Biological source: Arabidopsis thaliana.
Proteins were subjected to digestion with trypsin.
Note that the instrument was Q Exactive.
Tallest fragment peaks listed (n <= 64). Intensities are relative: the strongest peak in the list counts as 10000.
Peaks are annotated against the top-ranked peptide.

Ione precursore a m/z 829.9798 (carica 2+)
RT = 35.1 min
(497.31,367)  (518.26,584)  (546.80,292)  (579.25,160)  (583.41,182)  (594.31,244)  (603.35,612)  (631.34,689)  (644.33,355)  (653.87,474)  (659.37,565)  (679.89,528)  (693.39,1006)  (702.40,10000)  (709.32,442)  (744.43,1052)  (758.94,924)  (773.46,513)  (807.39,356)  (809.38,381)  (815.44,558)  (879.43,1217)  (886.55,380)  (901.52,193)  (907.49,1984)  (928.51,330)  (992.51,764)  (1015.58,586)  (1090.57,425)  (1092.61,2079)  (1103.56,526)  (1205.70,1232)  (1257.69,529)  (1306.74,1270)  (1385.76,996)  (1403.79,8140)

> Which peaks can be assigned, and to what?
702.40: y12++, 1403.79: y12, 1092.61: y9, 907.49: y8, 1306.74: y11, 1205.70: y10, 744.43: y7, 693.39: y12-H2O++, 758.94: y13++, 631.34: y6, 603.35: y10++, 518.26: y5, 773.46: int. PTIK(cam)YL, 653.87: y11++, 497.31: int. PTIK(cam), 546.80: y9++

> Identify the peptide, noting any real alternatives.
AAIPTIK(cam)YLIENGAK, probability 90%

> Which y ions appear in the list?
y5, y6, y7, y8, y9, y10, y11, y12 and y13.

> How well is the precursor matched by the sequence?
A theoretical m/z of 829.9774 puts the error at +2.9 ppm.

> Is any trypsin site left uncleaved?
Zero missed sites.